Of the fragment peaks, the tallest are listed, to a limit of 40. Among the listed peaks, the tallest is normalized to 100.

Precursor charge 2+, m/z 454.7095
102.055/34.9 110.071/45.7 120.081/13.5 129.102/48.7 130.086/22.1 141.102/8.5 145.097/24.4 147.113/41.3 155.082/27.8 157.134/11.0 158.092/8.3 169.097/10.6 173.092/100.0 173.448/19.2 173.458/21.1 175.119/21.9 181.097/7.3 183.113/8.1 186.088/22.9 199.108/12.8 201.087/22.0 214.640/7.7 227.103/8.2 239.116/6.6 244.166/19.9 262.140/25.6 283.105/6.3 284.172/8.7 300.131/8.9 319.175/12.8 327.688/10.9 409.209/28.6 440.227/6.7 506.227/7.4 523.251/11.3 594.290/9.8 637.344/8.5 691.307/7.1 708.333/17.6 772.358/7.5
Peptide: AENANFDK
How sure: near certain
Also possible: none found
Molecular formula: C38H57N11O15
Theoretical neutral mass: 907.4036 Da
Explained intensity: 57%
Cleavages seen: 6 of 7
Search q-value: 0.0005
Order not fixed by the main ion series: A1-E2
Peak labels: 102.055: Imm-E; 120.081: Imm-F; 129.102: y1-H2O; 130.086: y1-NH3; 147.113: y1; 158.092: internal NA-CO; 173.092: a2; 186.088: internal NA; 201.087: b2; 262.140: y2; 300.131: internal NAN; 409.209: y3; 506.227: y4-NH3; 523.251: y4; 594.290: y5; 691.307: y6-NH3; 708.333: y6

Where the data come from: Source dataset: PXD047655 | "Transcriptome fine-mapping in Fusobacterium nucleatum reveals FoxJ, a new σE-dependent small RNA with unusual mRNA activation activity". The sample was taken from Fusobacterium nucleatum subsp. nucleatum ATCC 23726. The sample: strain: ATCC 23726; material: cells; genome: NZ_CP028109.1. Proteolytic enzyme: trypsin. Instrument: Orbitrap Fusion (fragmentation by HCD).